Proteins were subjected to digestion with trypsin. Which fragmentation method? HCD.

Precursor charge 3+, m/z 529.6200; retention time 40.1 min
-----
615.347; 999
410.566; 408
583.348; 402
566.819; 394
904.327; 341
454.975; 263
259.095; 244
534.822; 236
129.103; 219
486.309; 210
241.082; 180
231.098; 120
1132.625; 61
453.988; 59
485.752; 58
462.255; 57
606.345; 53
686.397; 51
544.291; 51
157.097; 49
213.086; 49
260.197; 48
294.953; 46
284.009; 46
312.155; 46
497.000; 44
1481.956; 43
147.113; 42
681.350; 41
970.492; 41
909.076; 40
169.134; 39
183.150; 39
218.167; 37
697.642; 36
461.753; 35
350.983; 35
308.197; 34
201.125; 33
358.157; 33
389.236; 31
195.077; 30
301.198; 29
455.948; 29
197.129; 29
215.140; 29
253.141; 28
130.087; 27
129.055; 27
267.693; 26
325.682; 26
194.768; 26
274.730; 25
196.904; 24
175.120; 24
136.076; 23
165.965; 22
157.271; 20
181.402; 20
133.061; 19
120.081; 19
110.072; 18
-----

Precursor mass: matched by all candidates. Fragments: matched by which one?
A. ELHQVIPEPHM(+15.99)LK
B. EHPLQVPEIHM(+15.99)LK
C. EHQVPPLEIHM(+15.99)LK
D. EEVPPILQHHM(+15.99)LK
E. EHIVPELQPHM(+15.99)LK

D - EEVPPILQHHM(+15.99)LK.

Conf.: 99%
Peak assignments: 147.113 [y1]; 260.197 [y2]; 544.291 [y4]; 681.350 [y5]; 461.753 [y7²⁺]; 1132.625 [y9]; 566.819 [y9²⁺]; 615.347 [y10²⁺]; 410.566 [y10³⁺]; 259.095 [b2]; 358.157 [b3]; 129.103 [y1-H2O]; 130.087 [y1-NH3]; 534.822 [y9-CH4SO²⁺]; 583.348 [y10-CH4SO²⁺]; 241.082 [b2-H2O]; 231.098 [a2]; 308.197 [int PPI]; 686.397 [int PPILQH]; 110.072 [H immonium]